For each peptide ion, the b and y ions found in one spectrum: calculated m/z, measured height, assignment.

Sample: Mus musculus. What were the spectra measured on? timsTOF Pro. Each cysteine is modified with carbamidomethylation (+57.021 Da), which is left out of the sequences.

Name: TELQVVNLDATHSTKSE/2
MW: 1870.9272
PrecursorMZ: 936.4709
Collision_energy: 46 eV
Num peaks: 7
344.182 63 b_3
472.240 80 b_4
571.309 45 b_5
670.377 24 b_6
688.326 100 y_6
860.411 27 y_8
975.438 42 y_9

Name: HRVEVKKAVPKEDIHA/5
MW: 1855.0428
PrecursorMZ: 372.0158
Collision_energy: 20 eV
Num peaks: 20
311.177 13 b_5^2
340.198 22 y_3
375.224 36 b_6^2
405.211 28 y_7^2
439.272 18 b_7^2
454.745 35 y_8^2
455.225 21 y_4
474.791 37 b_8^2
490.264 38 y_9^2
522.278 22 b_4
524.325 100 b_9^2
554.311 24 y_10^2
572.851 32 b_10^2
584.267 58 y_5
618.359 20 y_11^2
621.347 34 b_5
712.362 16 y_6
749.442 22 b_6
809.415 25 y_7
948.574 10 b_8

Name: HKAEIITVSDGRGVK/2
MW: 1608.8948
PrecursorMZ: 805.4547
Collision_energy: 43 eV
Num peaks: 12
337.198 43 b_3
466.241 100 b_4
516.325 30 y_5
579.325 11 b_5
692.409 45 b_6
718.384 73 y_7
793.457 46 b_7
817.453 44 y_8
892.525 68 b_8
918.500 85 y_9
1031.584 73 y_10
1094.584 42 b_10

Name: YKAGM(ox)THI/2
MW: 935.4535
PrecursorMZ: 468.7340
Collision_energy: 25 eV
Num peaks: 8
363.203 16 b_3
370.208 28 y_3
517.244 23 y_4
574.265 28 y_5
645.302 100 y_6
668.307 27 b_6
773.397 34 y_7
805.366 22 b_7

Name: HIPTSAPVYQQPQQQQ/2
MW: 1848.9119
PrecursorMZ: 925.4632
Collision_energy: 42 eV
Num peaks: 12
403.194 28 y_3
449.251 20 b_4
531.252 15 y_4
536.283 25 b_5
607.320 100 b_6
628.305 59 y_5
756.364 23 y_6
803.441 54 b_8
884.422 12 y_7
966.504 13 b_9
1047.485 28 y_8
1094.563 14 b_10